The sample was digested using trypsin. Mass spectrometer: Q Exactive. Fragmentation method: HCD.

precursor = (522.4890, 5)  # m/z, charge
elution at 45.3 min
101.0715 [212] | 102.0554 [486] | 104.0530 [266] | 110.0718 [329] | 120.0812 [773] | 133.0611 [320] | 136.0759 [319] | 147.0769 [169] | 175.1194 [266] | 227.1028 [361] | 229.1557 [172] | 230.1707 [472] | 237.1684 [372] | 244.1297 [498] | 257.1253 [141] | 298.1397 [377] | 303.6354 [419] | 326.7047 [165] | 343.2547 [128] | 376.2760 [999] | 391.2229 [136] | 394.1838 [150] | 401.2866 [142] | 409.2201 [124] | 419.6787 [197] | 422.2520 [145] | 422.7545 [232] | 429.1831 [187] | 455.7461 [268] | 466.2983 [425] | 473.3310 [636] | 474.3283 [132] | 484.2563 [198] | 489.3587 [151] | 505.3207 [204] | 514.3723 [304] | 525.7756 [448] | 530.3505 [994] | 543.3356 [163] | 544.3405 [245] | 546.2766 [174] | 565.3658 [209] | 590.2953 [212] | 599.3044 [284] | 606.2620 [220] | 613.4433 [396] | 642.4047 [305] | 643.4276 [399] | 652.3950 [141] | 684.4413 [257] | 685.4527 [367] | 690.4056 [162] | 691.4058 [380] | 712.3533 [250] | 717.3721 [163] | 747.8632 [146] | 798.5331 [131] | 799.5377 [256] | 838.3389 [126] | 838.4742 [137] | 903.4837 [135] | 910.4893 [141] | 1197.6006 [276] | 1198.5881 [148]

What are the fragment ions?
376.2760 -> y1 +K[TMT6plex] | 473.3310 -> y2 +P | 237.1684 -> y2++ | 530.3505 -> y3 +G | 643.4276 -> y4 +L | 466.2983 -> b2 +[TMT6plex]-VH | 565.3658 -> b3 +V | 652.3950 -> b4 +S | 326.7047 -> b4++ | 391.2229 -> b5++ +E | 910.4893 -> b6 +E | 455.7461 -> b6++ | 484.2563 -> b7++ +G | 1197.6006 -> b9 +TE | 599.3044 -> b9++ | 712.3533 -> b11++ +PE | 747.8632 -> b12++ +A | 525.7756 -> b8-H2O++ | 590.2953 -> b9-H2O++ | 227.1028 -> EP internal | 298.1397 -> PEA internal | 429.1831 -> PEAM internal | 101.0715 -> Imm-Q | 102.0554 -> Imm-E | 104.0530 -> Imm-M | 110.0718 -> Imm-H | 230.1707 -> intact tag

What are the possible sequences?
[TMT6plex]-VHVSEEGTEPEAMLQVLGPK[TMT6plex]
Confidence: 0.99
Close rivals: nothing close

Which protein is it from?
Gelsolin (GSN, P06396), residues 258 to 277.

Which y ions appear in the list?
y1, y2, y3 and y4.

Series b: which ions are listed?
b2, b3, b4, b5, b6, b7, b9, b11 and b12.